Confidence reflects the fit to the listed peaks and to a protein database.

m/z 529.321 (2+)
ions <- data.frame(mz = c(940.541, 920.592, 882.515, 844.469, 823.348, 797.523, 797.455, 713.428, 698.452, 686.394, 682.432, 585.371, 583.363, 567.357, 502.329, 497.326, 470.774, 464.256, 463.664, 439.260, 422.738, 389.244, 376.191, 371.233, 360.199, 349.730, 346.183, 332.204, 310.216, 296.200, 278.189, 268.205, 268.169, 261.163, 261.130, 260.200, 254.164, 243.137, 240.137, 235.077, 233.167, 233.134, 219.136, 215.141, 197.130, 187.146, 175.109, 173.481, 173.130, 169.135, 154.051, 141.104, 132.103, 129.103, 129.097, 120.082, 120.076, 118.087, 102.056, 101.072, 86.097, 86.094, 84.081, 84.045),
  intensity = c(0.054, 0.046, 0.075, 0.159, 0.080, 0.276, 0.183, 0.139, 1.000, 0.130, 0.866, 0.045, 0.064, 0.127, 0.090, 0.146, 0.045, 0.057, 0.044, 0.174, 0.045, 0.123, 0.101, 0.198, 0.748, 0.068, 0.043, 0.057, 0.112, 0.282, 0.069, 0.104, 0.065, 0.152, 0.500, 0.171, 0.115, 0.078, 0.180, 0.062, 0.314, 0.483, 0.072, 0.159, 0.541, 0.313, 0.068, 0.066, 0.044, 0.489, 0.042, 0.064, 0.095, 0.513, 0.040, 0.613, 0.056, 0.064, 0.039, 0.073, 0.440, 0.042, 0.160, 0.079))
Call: M(ox)LVPVIEKL
Confidence: confident, 99%
Elemental formula: C49H88N10O13S
Theoretical neutral mass: 1056.6253 Da
Explained intensity: 49%
Source protein: WD repeat-containing protein 3 (WDR3, Q9UNX4)
Protein positions: 872-880
Measured neutral mass: 1056.627 Da
Order not shown by the fragments: M1-L2, P4-V5
Ion assignments:
ion	m/z
immonium E-H2O	84.045
immonium K-NH3	84.081
immonium L/I	86.097
immonium E	102.056
y1	132.103
b2-CH4SO	197.130
a2	233.134
y2	260.200
b2	261.130
b3-CH4SO	296.200
int LVP	310.216
a3	332.204
y6++	349.730
b3	360.199
y3-H2O	371.233
y3	389.244
int PVIE	439.260
precursor-CH4SO++	497.326
y4	502.329
int PVIEK	567.357
y6	698.452
y7	797.523
Likely also present: FLDPRPLTV [z=2] - y1 118.087, y2 219.136, b2 261.163, b3 376.191, y6 682.432, y7 797.455, b8 940.541

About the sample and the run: The analysed material came from Homo sapiens. Experimental condition: run type: fraction series; strain: SK-N-MC expressing HLA-A*02:01; material: cells; health: Ewing sarcoma; treatment: interferon gamma; dose: 100 IU/mL; time: 24 h; extract: HLA class I peptides (bb7.2 immunoprecipitation); fraction: 2. Digestion enzyme: none used. For these measurements the instrument was Orbitrap Fusion and fragmentation was done by HCD.